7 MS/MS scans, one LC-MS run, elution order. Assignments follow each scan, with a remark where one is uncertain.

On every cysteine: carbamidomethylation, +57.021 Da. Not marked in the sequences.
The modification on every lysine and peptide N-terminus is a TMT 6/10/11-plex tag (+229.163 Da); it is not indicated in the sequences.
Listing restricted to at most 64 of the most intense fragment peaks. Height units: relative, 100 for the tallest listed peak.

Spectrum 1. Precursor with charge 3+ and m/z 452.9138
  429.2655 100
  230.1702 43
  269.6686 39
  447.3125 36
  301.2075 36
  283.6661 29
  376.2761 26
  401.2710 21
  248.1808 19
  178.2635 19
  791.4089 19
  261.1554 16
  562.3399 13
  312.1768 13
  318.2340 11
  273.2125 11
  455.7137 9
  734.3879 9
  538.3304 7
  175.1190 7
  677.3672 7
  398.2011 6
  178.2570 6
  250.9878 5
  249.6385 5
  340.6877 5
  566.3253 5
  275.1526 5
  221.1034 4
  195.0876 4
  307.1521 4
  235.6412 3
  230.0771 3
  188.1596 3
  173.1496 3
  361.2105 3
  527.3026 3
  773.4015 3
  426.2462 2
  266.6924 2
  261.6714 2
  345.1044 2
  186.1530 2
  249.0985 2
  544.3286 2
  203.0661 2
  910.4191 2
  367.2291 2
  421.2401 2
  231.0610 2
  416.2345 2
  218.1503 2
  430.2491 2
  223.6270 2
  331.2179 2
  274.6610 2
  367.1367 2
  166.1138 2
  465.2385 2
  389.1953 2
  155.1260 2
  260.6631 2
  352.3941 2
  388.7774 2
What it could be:
- AQHGGDN[Deamidated]AK | 0.99
Chemical formula: C51[13C]8H95N15[15N]2O19
Measured neutral mass: 1355.720 Da
Order not shown by the fragments: none
Marked peaks:
m/z 429.27: b2
m/z 230.17: whole tag
m/z 447.31: y2
m/z 301.21: b1
m/z 283.67: b3^2
m/z 376.28: y1
m/z 401.27: a2
m/z 791.41: y6
m/z 562.34: y3
m/z 312.18: b4^2
m/z 273.21: a1
m/z 455.71: b7^2
m/z 734.39: y5
m/z 538.33: a3
m/z 677.37: y4
m/z 398.20: b6^2
m/z 340.69: b5^2
m/z 566.33: b3
m/z 275.15: b3-NH3^2
m/z 195.09: int. HG
m/z 230.08: int. GGD
m/z 773.40: y6-H2O
m/z 345.10: int. GGDN[Deamidated]
m/z 544.33: y3-H2O
m/z 203.07: int. DN[Deamidated]-CO
m/z 910.42: b7
m/z 231.06: int. DN[Deamidated]
m/z 274.66: b3-H2O^2
m/z 367.14: int. HGGD
m/z 389.20: b6-H2O^2

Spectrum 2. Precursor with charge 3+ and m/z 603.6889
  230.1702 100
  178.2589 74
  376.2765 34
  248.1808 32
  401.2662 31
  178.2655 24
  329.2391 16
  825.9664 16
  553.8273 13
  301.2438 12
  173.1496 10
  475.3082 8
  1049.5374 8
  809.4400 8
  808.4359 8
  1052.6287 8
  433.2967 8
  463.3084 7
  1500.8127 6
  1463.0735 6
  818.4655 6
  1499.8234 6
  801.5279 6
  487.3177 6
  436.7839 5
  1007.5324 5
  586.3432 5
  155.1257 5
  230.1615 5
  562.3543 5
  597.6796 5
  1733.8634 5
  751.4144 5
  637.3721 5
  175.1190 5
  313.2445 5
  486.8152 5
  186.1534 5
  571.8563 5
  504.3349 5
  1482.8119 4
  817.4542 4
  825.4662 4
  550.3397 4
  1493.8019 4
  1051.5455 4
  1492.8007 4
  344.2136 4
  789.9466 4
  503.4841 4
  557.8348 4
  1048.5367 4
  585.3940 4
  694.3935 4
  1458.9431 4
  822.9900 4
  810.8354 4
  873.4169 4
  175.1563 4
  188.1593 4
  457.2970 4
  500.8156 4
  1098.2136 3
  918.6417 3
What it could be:
- VKDAQGGGSSSK at M+1 | 0.99
Chemical formula: C68[13C]12H137N18[15N]3O25
Measured neutral mass: 1808.045 Da (M+1 peak)
Order not shown by the fragments: K2-D3
Marked peaks:
m/z 230.17: whole tag
m/z 376.28: y1
m/z 401.27: b3^2
m/z 329.24: b1
m/z 301.24: a1
m/z 809.44: y7 isotope
m/z 808.44: y7
m/z 463.31: y2
m/z 801.53: b3
m/z 436.78: b4^2
m/z 1007.53: y9
m/z 586.34: b8^2
m/z 597.68: precursor-NH3^3
m/z 751.41: y6
m/z 637.37: y4
m/z 550.34: y3
m/z 557.83: b7^2
m/z 694.39: y5
m/z 500.82: b5^2

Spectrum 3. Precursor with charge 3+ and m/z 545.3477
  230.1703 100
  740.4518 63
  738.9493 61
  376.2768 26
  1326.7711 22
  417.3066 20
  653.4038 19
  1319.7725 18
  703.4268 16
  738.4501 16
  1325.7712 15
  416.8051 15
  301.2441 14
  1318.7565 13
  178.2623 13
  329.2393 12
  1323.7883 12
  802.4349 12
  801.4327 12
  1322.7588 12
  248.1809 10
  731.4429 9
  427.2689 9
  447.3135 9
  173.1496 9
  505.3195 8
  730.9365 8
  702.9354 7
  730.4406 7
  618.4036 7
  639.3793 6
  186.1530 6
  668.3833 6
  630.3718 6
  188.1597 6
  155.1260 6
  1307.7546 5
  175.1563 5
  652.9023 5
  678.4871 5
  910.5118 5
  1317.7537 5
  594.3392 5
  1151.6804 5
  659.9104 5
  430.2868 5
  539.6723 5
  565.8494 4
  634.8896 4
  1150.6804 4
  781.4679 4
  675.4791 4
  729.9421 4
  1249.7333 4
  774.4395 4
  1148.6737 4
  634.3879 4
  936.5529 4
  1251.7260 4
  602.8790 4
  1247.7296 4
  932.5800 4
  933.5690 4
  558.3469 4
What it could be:
- VTQQDVKK at M+1 | 0.60
Measured neutral mass: 1633.021 Da (M+1 peak)
Marked peaks:
m/z 230.17: whole tag
m/z 376.28: y1
m/z 417.31: y3^2 isotope
m/z 653.40: y7^2 isotope
m/z 416.81: y3^2
m/z 301.24: a1
m/z 329.24: b1
m/z 802.43: b5 isotope
m/z 801.43: b5
m/z 652.90: y7^2
m/z 430.29: b2
m/z 558.35: b3

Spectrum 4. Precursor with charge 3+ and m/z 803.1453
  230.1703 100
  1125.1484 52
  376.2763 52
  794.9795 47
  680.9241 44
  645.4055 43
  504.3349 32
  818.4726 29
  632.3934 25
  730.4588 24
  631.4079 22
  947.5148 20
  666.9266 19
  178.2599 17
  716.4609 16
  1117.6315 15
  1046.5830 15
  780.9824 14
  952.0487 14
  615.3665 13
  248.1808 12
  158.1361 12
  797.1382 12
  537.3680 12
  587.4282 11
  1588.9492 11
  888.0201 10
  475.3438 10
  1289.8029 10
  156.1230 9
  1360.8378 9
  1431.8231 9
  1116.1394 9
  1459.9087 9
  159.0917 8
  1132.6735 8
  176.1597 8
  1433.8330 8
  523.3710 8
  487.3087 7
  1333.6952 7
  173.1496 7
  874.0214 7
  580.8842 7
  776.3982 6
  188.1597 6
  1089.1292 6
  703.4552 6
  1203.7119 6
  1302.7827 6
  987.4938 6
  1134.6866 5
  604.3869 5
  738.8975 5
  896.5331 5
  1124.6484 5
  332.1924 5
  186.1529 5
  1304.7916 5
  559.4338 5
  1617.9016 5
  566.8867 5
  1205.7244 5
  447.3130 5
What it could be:
- KKESEAVEWQQK at M+1 | 0.99
Chemical formula: C97[13C]16H184N22[15N]4O30
Measured neutral mass: 2406.414 Da (M+1 peak)
Order not shown by the fragments: K2-E3
Marked peaks:
m/z 230.17: whole tag
m/z 376.28: y1
m/z 794.98: b8^2
m/z 680.92: b6^2
m/z 645.41: b5^2
m/z 504.33: y2
m/z 818.47: y4
m/z 632.39: y3
m/z 730.46: b7^2
m/z 947.51: y5
m/z 1046.58: y6
m/z 952.05: b10^2
m/z 615.37: y3-NH3
m/z 797.14: precursor-NH3^3
m/z 537.37: b3^2
m/z 587.43: b1
m/z 1588.95: b8
m/z 888.02: b9^2
m/z 1289.80: b5
m/z 1360.84: b6
m/z 1459.91: b7
m/z 159.09: imm(W)
m/z 487.31: y2-NH3
m/z 1333.70: y9
m/z 580.88: b4^2
m/z 1203.71: precursor^2
m/z 559.43: a1

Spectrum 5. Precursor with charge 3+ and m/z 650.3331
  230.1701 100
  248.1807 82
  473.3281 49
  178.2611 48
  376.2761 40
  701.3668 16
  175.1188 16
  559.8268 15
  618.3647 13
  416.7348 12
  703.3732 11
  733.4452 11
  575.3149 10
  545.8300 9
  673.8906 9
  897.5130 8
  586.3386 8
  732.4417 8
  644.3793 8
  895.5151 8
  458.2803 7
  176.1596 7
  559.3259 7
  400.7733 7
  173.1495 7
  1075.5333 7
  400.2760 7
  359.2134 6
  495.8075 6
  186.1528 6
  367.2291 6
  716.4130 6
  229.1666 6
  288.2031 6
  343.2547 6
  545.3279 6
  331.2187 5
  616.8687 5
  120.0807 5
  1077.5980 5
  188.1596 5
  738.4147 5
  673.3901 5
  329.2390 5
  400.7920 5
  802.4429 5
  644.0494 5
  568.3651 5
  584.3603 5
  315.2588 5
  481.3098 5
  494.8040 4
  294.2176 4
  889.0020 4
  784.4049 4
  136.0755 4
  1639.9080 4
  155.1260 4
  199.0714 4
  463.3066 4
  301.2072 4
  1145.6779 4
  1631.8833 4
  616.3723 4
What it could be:
- EVQDTASGEVQSAELR at M+1 | 0.90
Chemical formula: C77[13C]4H135N22[15N]O32
Source protein: Phostensin (Ppp1r18, G3HQQ2)
Species: Cricetulus griseus
Measured neutral mass: 1947.977 Da (M+1 peak)
Order not shown by the fragments: T5-A6, S7-E9, S12-E14
Marked peaks:
m/z 230.17: whole tag
m/z 701.37: b4
m/z 175.12: y1
m/z 703.37: y6
m/z 575.31: y5
m/z 586.34: b3
m/z 458.28: b2
m/z 1075.53: y10
m/z 359.21: b1
m/z 288.20: y2
m/z 331.22: a1
m/z 802.44: y7
m/z 784.40: b5-H2O

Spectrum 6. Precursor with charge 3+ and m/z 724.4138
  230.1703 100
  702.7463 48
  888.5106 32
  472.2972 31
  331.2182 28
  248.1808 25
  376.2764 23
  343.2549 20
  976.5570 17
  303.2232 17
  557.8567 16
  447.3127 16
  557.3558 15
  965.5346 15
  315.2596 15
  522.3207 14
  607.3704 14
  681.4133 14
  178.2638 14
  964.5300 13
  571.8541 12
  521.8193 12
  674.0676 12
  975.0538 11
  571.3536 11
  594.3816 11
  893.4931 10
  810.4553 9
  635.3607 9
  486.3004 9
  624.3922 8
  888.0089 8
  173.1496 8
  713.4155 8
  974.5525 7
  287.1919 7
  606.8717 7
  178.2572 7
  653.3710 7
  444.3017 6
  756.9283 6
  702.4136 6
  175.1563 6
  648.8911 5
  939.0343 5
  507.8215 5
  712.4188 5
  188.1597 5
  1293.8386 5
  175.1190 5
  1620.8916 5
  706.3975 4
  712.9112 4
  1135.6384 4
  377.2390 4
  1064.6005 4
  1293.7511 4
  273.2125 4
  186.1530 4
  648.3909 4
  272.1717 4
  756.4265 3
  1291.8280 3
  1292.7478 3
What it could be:
- TPGKEAVAM[Oxidation]ESFAK at M+2 | 0.99
Chemical formula: C88[13C]12H164N19[15N]3O28S
Source protein: T-complex protein 1 subunit beta (Cct2, G3HZ42)
Species: Cricetulus griseus
Measured neutral mass: 2170.220 Da (M+2 peak)
Order not shown by the fragments: P2-E5
Marked peaks:
m/z 230.17: whole tag
m/z 702.75: precursor-CH4SO^3 isotope
m/z 331.22: b1
m/z 376.28: y1
m/z 303.22: a1
m/z 447.31: y2
m/z 965.53: y7-CH4SO isotope
m/z 522.32: b6^2 isotope
m/z 607.37: b8^2 isotope
m/z 681.41: y4
m/z 964.53: y7-CH4SO
m/z 571.85: b7^2 isotope
m/z 521.82: b6^2
m/z 571.35: b7^2
m/z 594.38: y3
m/z 893.49: y6-CH4SO
m/z 810.46: y5
m/z 486.30: b5^2
m/z 606.87: b8^2
m/z 702.41: precursor-CH4SO^3
m/z 712.42: int. PGKEA

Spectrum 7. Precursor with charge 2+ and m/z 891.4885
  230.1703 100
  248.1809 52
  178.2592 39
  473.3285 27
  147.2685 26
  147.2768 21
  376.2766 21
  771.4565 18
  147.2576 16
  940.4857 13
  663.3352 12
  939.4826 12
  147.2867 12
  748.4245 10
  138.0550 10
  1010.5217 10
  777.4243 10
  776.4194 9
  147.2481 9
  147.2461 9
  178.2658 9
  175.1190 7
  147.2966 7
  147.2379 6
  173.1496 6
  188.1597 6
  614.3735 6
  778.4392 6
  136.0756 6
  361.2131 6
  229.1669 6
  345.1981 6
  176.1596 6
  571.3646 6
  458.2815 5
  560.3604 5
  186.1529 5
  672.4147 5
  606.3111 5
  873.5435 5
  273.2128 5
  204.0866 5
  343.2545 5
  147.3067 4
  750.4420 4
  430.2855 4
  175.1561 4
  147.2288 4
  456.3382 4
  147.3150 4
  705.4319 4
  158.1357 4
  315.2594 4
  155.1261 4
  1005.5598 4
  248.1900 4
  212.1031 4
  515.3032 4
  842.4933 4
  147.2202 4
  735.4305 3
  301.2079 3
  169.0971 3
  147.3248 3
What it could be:
- MTGSGIYAPNSPK at M+1 | 0.99
Chemical formula: C73[13C]8H131N17[15N]2O23S
Source protein: Pantetheinase (Vnn1, G3I740)
Species: Cricetulus griseus
Measured neutral mass: 1780.962 Da (M+1 peak)
Order not shown by the fragments: T2-S4, P9-N10
Marked peaks:
m/z 230.17: whole tag
m/z 473.33: y2
m/z 376.28: y1
m/z 771.46: y5
m/z 940.49: b7 isotope
m/z 663.34: b5
m/z 939.48: b7
m/z 748.42: a6
m/z 1010.52: b8
m/z 777.42: b6 isotope
m/z 776.42: b6
m/z 136.08: imm(Y)
m/z 361.21: b1
m/z 560.36: y3
m/z 606.31: b4
m/z 1005.56: y7
m/z 842.49: y6

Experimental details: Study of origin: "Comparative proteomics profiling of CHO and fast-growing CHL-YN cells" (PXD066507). Biological source: Cricetulus griseus. Protease: trypsin. For these measurements the instrument was Orbitrap Fusion Lumos and fragmentation was done by HCD.